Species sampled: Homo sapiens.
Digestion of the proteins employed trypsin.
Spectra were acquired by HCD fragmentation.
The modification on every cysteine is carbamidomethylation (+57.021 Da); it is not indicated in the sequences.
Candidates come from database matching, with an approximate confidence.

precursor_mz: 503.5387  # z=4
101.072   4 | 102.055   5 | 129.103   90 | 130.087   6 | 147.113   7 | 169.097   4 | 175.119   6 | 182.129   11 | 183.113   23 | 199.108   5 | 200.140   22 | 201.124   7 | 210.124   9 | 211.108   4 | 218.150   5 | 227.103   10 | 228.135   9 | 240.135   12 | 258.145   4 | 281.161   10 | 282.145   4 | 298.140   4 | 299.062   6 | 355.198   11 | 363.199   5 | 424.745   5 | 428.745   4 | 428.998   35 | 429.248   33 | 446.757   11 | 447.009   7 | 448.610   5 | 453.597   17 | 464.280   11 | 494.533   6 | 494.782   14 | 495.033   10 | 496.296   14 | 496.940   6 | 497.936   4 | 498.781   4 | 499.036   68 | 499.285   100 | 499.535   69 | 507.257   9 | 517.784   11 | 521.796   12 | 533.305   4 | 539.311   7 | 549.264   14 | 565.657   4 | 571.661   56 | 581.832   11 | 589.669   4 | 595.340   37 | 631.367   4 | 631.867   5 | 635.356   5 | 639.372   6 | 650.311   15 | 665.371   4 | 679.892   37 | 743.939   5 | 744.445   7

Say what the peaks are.
499.285: parent-NH3++++; 499.535: parent-NH3++++ 13C; 499.036: parent-H2O++++; 571.661: y(15)+++; 679.892: y(12)++; 595.340: y(16)+++; 428.998: y(15)++++; 429.248: y(15)++++ 13C; 200.140: a(2); 453.597: y(12)+++; 650.311: y(6); 496.296: y(13)+++; 549.264: y(5); 240.135: internal EK-H2O; 581.832: y(10)++; 355.198: internal PEK; 446.757: y(16)++++; 517.784: y(9)++; 227.103: internal PE; 281.161: b(3)-H2O; 210.124: b(2)-H2O; 507.257: b(5)-H2O; 228.135: b(2); 447.009: y(16)++++ 13C; 744.445: y(13)++ 13C; 539.311: y(14)+++; 175.119: y(1); 363.199: y(3); 102.055: immonium E; 743.939: y(13)++; 635.356: b(6)-H2O; 199.108: internal PE-CO; 631.867: y(11)++ 13C; 211.108: b(2)-NH3; 298.140: internal APE; 169.097: internal AP; 258.145: internal EK; 101.072: a(1); 631.367: y(11)++; 282.145: b(3)-NH3

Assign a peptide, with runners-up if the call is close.
QVAPEKPVKKQKTGETSR
How sure: very strong